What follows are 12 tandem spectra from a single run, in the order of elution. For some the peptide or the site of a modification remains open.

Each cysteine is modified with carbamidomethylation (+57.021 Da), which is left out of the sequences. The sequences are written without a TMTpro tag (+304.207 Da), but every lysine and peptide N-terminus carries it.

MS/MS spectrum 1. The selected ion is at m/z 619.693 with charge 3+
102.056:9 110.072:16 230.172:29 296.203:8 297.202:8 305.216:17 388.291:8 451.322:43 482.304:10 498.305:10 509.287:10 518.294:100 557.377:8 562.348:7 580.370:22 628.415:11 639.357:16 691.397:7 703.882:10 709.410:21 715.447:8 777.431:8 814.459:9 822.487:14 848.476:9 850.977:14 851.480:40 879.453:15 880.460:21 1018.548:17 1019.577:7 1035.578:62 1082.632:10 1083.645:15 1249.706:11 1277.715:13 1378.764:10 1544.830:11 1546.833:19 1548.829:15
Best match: RLASTSDIEEK
Est. probability: 0.90
Mods: only the fixed ones
Ions assigned: imm E (102.06), whole tag (305.22), y1+ (451.32), b7-H2O++ (509.29), b7++ (518.29), b2-NH3+ (557.38), y2-H2O+ (562.35), y2+ (580.37), b3-NH3+ (628.42), b9++ (639.36), y3-H2O+ (691.40), b10++ (703.88), y3+ (709.41), b4-NH3+ (715.45), y4+ (822.49), b7-NH3+ (1018.55), b7+ (1035.58), a9+ (1249.71), b9+ (1277.72), y10-H2O+ (1378.76)

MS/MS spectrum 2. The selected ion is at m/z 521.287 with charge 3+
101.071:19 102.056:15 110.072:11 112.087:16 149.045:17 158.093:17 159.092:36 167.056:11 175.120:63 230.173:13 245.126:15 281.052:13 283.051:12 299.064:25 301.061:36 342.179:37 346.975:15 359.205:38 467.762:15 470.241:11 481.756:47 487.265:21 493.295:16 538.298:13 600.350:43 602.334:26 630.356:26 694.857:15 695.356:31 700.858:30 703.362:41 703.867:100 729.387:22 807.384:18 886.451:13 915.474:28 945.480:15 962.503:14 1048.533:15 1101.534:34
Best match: RGEWEIQPSR
Est. probability: 0.99
Mods: only the fixed ones
Ions assigned: imm Q (101.07), imm E (102.06), imm R-NH3 (112.09), y1-NH3+ (158.09), imm W (159.09), y1+ (175.12), y2-NH3+ (245.13), y3-NH3+ (342.18), y3+ (359.21), y4-NH3+ (470.24), b5++ (481.76), y4+ (487.27), b6++ (538.30), y5+ (600.35), b7++ (602.33), b3-NH3+ (630.36), y6+ (729.39), y7+ (915.47), b5-NH3+ (945.48), b5+ (962.50), y9+ (1101.53)

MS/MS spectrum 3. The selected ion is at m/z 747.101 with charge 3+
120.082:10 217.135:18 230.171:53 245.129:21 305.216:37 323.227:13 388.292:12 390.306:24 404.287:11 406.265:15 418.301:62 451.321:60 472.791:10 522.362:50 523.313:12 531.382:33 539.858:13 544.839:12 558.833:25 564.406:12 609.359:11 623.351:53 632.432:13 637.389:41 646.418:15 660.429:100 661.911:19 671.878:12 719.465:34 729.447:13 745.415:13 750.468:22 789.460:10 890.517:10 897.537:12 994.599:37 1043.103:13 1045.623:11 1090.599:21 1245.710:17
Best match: ILASLQDPFAEVEAK
Est. probability: 0.90
Mods: only the fixed ones
Ions assigned: imm F (120.08), whole tag (305.22), a1+ (390.31), b1+ (418.30), y1+ (451.32), y2+ (522.36), b2+ (531.38), y4+ (750.47), b7+ (1045.62)

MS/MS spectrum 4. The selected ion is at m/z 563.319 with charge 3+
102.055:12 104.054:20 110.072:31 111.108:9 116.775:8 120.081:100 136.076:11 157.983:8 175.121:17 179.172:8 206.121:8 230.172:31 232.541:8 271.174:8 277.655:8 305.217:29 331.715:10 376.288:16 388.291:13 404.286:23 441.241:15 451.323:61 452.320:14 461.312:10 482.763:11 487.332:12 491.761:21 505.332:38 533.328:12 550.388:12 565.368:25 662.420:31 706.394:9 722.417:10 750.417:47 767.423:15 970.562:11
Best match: VTMNFEPNK
Est. probability: 0.99
Mods: only the fixed ones
Ions assigned: imm E (102.06), imm M (104.05), imm F (120.08), whole tag (305.22), y3++ (331.72), a1+ (376.29), b1+ (404.29), y1+ (451.32), b2-H2O+ (487.33), b2+ (505.33), y2+ (565.37), y3+ (662.42), b4+ (750.42)

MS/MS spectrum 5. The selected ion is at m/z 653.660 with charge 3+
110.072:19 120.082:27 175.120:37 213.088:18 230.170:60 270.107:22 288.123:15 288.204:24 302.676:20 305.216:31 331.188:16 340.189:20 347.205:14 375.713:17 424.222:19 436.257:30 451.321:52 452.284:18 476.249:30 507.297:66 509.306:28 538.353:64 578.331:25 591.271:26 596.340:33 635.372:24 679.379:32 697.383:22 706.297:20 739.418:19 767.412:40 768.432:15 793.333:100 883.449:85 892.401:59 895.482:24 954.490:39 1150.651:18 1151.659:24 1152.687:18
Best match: FGSTADALVSDDEATR
Est. probability: 0.99
Mods: only the fixed ones
Ions assigned: imm F (120.08), y1+ (175.12), whole tag (305.22), y3+ (347.21), b1+ (452.28), y4+ (476.25), b2+ (509.31), b3-H2O+ (578.33), y5+ (591.27), b3+ (596.34), b4-H2O+ (679.38), b4+ (697.38), y6+ (706.30), b5+ (768.43), y7+ (793.33), b6+ (883.45), y8+ (892.40), b7+ (954.49)

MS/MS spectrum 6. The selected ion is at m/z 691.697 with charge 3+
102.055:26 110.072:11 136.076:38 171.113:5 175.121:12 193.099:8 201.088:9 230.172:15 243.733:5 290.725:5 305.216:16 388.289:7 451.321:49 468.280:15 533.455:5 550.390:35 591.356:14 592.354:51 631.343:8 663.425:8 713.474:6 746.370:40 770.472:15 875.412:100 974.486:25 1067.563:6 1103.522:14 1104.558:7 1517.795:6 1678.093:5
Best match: YYDEVEAEGYVK
Est. probability: 0.99
Mods: only the fixed ones
Ions assigned: imm E (102.06), imm Y (136.08), int(EA) (201.09), whole tag (305.22), y1+ (451.32), b1+ (468.28), y2+ (550.39), b2+ (631.34), b3+ (746.37), y4+ (770.47), b4+ (875.41), b5+ (974.49), b6+ (1103.52)

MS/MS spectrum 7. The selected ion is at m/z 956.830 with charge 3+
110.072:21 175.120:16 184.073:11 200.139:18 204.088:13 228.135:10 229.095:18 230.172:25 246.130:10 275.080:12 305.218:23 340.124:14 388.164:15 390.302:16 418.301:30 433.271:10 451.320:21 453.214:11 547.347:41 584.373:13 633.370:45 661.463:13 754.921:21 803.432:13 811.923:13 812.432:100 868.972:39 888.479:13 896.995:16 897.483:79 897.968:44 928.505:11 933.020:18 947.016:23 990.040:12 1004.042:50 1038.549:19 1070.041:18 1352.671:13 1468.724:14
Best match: LEGGKGDQDDLGVNCLQNNLT
Est. probability: 0.90
Mods: only the fixed ones
Ions assigned: int(NL-CO) (200.14), int(NL) (228.14), int(NN) (229.10), int(NC) (275.08), whole tag (305.22), int(NCL) (388.16), a1+ (390.30), b1+ (418.30), b2+ (547.35), b7++ (633.37), b9++ (754.92), b10-H2O++ (803.43), b10++ (812.43), b11++ (868.97), b12-H2O++ (888.48), b12++ (897.48), b13++ (947.02), b14++ (1004.04)

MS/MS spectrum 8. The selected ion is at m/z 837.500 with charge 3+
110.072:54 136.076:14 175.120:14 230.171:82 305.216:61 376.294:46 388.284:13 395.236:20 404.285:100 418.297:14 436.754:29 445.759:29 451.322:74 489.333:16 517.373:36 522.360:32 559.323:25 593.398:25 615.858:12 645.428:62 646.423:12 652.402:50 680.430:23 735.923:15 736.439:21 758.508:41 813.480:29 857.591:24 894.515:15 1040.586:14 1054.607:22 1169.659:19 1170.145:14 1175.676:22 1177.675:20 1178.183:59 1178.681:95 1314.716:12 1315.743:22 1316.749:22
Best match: VIQIVINRDDVQGYAAK
Est. probability: 0.90
Mods: only the fixed ones
Ions assigned: imm Y (136.08), whole tag (305.22), a1+ (376.29), b1+ (404.29), y1+ (451.32), b2+ (517.37), y2+ (522.36), y3+ (593.40), b3+ (645.43), b10++ (735.92), b4+ (758.51), y5+ (813.48), b5+ (857.59), y7+ (1040.59)

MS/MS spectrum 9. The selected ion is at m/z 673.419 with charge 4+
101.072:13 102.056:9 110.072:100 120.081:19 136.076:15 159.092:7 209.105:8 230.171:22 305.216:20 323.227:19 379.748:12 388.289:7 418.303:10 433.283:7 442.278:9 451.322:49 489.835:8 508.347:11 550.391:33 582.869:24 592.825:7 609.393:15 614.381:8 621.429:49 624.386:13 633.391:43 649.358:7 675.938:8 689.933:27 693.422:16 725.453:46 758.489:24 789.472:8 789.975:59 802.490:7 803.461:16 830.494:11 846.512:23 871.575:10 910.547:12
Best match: KQLADTLAELQLHAVK
Est. probability: 0.99
Mods: only the fixed ones
Ions assigned: imm Q (101.07), imm E (102.06), imm H (110.07), int(HA) (209.11), whole tag (305.22), y4++ (379.75), y1+ (451.32), b3++ (489.84), y2+ (550.39), b5++ (582.87), y3+ (621.43), b6-H2O++ (624.39), b6++ (633.39), b7++ (689.93), b8++ (725.45), y4+ (758.49), b9++ (789.98), b10++ (846.51), y5+ (871.58), b11++ (910.55)

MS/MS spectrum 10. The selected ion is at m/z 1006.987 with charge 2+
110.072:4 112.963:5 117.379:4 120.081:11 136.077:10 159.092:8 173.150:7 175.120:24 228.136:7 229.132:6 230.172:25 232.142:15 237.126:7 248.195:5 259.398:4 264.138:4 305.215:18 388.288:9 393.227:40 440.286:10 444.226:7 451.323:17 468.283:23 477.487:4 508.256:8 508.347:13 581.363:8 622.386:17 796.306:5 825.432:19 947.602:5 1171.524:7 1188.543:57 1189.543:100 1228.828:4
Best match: YIEDPSFGYEDFAR
Est. probability: 0.90
Mods: only the fixed ones
Ions assigned: imm F (120.08), imm Y (136.08), y1+ (175.12), y2-NH3+ (229.13), whole tag (305.22), y3+ (393.23), a1+ (440.29), b1+ (468.28), y4+ (508.26), b2+ (581.36), b4+ (825.43), y10-NH3+ (1171.52), y10+ (1188.54)

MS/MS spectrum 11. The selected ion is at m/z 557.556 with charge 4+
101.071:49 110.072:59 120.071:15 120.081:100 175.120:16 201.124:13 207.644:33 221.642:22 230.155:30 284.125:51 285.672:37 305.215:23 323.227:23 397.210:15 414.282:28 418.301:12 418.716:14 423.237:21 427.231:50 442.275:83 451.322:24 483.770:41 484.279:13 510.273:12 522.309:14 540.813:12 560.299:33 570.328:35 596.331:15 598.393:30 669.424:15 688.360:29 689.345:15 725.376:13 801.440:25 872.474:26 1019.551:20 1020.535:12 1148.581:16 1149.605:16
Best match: HQPADLLEFALQHFTR
Est. probability: 0.99
Mods: only the fixed ones
Ions assigned: imm Q (101.07), imm H (110.07), imm F (120.08), y1+ (175.12), b1++ (221.64), int(PAD) (284.13), b2++ (285.67), whole tag (305.22), int(PADL) (397.21), a1+ (414.28), b5-NH3++ (418.72), y3+ (423.24), b5++ (427.23), b1+ (442.28), b6++ (483.77), y8++ (510.27), y4+ (560.30), b2+ (570.33), b8-NH3++ (596.33), y5+ (688.36), y6+ (801.44), y7+ (872.47), y8+ (1019.55), y9+ (1148.58)

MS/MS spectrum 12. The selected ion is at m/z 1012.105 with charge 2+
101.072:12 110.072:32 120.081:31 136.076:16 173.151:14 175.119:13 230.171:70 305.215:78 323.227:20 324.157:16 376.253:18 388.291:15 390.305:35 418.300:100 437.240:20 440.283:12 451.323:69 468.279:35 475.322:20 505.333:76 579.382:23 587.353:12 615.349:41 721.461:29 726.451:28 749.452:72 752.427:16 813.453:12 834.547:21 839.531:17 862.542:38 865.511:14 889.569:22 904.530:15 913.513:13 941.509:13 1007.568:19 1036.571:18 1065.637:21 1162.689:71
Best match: GLWGSVMVPVLEK
Est. probability: 0.60
Competing matches: LGWGSVMVPVLEK, 0.05
These differ by one swap of neighbours.
Ions assigned (top candidate): whole tag (305.22), y1+ (451.32), b2+ (475.32), y5+ (889.57), b6+ (904.53)

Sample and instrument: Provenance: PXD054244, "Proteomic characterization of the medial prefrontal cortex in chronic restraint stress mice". The sample was prepared from Mus musculus. The sample: material: medial prefrontal cortex. Digested with trypsin. The mass spectrometer was Orbitrap Fusion Lumos.